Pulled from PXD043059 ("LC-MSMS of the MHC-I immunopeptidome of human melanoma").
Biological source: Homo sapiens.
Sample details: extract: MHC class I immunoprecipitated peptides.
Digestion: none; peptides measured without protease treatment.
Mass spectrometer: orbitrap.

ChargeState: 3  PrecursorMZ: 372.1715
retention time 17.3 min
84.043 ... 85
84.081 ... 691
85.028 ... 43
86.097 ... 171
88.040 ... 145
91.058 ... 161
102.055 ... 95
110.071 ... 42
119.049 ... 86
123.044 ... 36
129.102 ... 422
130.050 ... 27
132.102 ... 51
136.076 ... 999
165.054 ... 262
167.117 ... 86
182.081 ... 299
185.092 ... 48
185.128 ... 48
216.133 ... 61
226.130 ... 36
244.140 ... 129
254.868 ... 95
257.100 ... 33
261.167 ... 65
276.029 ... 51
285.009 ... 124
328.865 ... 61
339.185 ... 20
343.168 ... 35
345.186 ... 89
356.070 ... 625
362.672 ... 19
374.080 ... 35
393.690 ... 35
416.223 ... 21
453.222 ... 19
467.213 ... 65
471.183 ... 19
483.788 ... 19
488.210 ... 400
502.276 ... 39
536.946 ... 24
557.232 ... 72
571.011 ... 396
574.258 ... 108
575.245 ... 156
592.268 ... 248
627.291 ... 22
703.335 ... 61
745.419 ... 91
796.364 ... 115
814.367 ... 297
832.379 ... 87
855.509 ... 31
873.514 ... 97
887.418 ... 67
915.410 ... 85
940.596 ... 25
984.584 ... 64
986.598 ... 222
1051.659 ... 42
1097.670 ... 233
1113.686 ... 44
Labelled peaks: immonium E-H2O 84.04, immonium K-NH3 84.08, immonium D 88.04, immonium E 102.06, immonium Y 136.08, y1 182.08, b2-H2O 226.13, b2 244.14, b6-H2O^2+ 343.17, a3 345.19, b8^2+ 467.21, b4-NH3 471.18, b4 488.21, b5-H2O 557.23, b5 575.25, y5 627.29, b6 703.34, b7-H2O 814.37, b7 832.38, b8-H2O 915.41
Matches:
- RSEDSKETY: firm, 99%
Theoretical neutral mass: 1113.4938 Da
Error: -1.0 ppm
Explained intensity: 46%
Backbone bonds with an ion: 6 of 8
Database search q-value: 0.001
Taxon: Homo sapiens
Observed mass: 1113.493 Da
Order taken from the database: R1-S2, E3-D4